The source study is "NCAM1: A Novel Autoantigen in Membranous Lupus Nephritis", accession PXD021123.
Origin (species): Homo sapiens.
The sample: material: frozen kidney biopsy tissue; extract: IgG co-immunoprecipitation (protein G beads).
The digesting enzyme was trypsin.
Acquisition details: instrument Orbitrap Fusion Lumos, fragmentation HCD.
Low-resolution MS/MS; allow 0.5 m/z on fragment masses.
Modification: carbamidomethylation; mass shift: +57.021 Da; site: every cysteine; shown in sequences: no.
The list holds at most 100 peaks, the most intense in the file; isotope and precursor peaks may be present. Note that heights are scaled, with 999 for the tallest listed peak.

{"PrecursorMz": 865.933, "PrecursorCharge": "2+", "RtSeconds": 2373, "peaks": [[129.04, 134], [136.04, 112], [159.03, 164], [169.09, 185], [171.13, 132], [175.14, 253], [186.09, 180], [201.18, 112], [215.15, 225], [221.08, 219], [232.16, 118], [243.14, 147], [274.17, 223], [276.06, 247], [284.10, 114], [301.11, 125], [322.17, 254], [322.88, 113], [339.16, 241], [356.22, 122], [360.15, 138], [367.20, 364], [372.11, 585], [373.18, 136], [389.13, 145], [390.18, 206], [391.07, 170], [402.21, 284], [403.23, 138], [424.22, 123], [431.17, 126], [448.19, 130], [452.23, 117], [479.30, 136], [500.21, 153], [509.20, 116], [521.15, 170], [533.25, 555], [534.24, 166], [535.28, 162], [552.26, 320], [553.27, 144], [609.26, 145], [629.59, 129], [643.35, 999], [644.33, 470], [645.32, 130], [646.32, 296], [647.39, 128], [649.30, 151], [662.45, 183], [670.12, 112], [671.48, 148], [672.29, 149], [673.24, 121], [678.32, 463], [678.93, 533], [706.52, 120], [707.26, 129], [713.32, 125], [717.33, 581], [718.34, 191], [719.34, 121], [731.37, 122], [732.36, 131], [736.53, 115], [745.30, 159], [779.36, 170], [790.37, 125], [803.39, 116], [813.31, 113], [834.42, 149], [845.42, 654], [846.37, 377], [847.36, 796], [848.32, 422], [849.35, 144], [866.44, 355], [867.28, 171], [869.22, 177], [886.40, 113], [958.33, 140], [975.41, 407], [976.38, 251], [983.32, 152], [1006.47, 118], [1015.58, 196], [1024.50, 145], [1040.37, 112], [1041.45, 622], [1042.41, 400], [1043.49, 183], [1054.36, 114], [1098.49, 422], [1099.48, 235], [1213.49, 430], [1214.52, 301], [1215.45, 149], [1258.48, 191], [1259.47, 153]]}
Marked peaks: 845.42 y7 | 1041.45 y9 | 372.11 b3-H2O | 717.33 y6 | 533.25 y4 | 1213.49 y11 | 1098.49 y10 | 1042.41 y9 M+1 | 846.37 y7 M+1 | 1214.52 y11 M+1 | 646.32 y5 | 402.21 y3 | 175.14 y1 | 1099.48 y10 M+1 | 215.15 a2 | 274.17 y2 | 390.18 b3 | 718.34 y6 M+1 | 534.24 y4 M+1 | 500.21 b4-H2O | 672.29 b6-H2O | 671.48 y12++ | 243.14 b2 | 1024.50 y9-NH3 | 373.18 b3-H2O M+1 | 647.39 y5 M+1 | 886.40 b8
Leading candidate: EIM[Oxidation]QN[Deamidated]GPVQAIMQVR (99%)
Elemental formula: C72H123N21O24S2
Calculated mass: 1729.8491 Da
Explained intensity: 36%
Bonds covered: 12 of 14
Protein: Tubulointerstitial nephritis antigen (TINAG, Q9UJW2)
Measured neutral mass: 1729.851 Da